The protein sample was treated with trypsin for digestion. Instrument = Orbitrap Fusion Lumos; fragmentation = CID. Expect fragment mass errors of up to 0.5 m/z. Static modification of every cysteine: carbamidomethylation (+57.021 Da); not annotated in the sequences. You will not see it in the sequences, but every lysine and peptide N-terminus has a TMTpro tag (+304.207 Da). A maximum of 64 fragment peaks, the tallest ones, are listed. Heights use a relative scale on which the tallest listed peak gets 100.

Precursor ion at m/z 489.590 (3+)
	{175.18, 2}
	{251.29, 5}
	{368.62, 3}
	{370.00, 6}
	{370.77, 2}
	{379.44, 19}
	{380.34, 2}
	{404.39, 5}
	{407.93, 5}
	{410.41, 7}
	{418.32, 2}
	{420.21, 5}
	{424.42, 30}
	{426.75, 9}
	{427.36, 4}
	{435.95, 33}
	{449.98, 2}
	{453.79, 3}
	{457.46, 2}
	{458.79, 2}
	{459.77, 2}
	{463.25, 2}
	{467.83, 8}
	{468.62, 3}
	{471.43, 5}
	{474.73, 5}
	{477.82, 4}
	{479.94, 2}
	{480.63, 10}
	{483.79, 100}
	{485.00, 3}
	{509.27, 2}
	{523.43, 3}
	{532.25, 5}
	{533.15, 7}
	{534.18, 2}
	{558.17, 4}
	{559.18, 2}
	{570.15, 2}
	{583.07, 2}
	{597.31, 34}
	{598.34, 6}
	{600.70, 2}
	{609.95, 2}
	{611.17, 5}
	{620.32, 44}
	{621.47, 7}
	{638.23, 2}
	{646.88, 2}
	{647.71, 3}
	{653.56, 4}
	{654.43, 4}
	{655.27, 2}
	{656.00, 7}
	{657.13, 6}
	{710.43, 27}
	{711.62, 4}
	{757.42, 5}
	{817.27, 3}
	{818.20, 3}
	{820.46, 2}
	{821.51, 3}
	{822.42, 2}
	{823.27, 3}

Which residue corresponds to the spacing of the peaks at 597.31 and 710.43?
They sit 113.12 apart, and that matches leucine or isoleucine (L/I) (residue mass 113.08).

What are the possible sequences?
YELHSETQR, very strong, 99%

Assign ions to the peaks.
y1+	175.18
y6++	379.44
y3+	404.39
b4++	424.42
y7-H2O++	426.75
y7++	435.95
b5++	467.83
precursor-H2O+++	483.79
b6++	532.25
b2+	597.31
b2+ isotope	598.34
y5+	620.32
y5+ isotope	621.47
b3+	710.43
b3+ isotope	711.62
y6+	757.42

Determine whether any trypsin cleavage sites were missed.
Count: 0.